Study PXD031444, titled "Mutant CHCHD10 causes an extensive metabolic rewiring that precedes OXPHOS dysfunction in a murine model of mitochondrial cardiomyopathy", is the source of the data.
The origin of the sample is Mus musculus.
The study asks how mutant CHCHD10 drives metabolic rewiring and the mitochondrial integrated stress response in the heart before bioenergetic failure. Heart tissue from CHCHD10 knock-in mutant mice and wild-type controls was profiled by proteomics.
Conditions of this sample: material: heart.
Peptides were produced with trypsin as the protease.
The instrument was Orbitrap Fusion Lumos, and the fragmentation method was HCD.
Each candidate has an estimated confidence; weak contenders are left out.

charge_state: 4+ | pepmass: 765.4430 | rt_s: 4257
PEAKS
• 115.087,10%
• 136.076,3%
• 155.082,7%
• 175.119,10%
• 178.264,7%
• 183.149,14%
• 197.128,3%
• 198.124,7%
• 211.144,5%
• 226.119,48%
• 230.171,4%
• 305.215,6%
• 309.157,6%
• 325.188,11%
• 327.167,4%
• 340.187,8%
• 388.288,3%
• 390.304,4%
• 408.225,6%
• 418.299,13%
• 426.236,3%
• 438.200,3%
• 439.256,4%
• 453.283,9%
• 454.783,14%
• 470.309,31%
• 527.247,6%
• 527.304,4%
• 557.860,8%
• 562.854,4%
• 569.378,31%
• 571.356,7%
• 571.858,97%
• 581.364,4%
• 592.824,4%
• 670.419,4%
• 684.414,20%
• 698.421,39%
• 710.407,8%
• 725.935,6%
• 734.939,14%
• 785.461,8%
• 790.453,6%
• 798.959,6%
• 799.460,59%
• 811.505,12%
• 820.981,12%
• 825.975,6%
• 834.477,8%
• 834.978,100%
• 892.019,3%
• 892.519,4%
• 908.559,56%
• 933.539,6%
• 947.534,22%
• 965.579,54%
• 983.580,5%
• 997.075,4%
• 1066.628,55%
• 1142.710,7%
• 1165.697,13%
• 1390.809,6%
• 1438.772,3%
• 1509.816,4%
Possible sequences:
1) (tmtpro)-IYEK(tmtpro)PQTEAPQVTGPIEVPVVR [0.99]
Molecular formula: C127[13C]14H230N30[15N]4O40; Mass error: +2.3 ppm; Backbone bonds with an ion: 17 of 21; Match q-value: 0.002; Source protein: Cysteine-rich protein 2 (Crip2, Q9DCT8); Organism: Mus musculus; Neutral mass: 3057.743 Da; Cleavage: one end was not made by the enzyme
Peak annotations:
* 136.076 = imm(Y)
* 155.082 = internal-GP
* 175.119 = y1
* 183.149 = internal-PI-CO
* 197.128 = internal-VP
* 198.124 = internal-PQ-CO
* 211.144 = internal-PI
* 226.119 = internal-PQ
* 305.215 = cleaved tag
* 309.157 = internal-PQT-H2O
* 325.188 = internal-PQV
* 327.167 = internal-PQT
* 340.187 = internal-PIE
* 390.304 = a1
* 418.299 = b1
* 426.236 = internal-PQVT
* 439.256 = internal-PIEV
* 453.283 = y4-NH3
* 454.783 = y8^2
* 470.309 = y4
* 527.247 = internal-PQTEA
* 562.854 = b4-H2O^2
* 569.378 = y5
* 571.858 = b4^2
* 581.364 = b2
* 684.414 = b6^2
* 698.421 = y6
* 710.407 = b3
* 725.935 = b7-H2O^2
* 734.939 = b7^2
* 790.453 = b8-H2O^2
* 799.460 = b8^2
* 811.505 = y7
* 825.975 = b9-H2O^2
* 834.978 = b9^2
* 908.559 = y8
* 947.534 = b11^2
* 965.579 = y9
* 997.075 = b12^2
* 1066.628 = y10
* 1142.710 = b4
* 1165.697 = y11
* 1390.809 = y13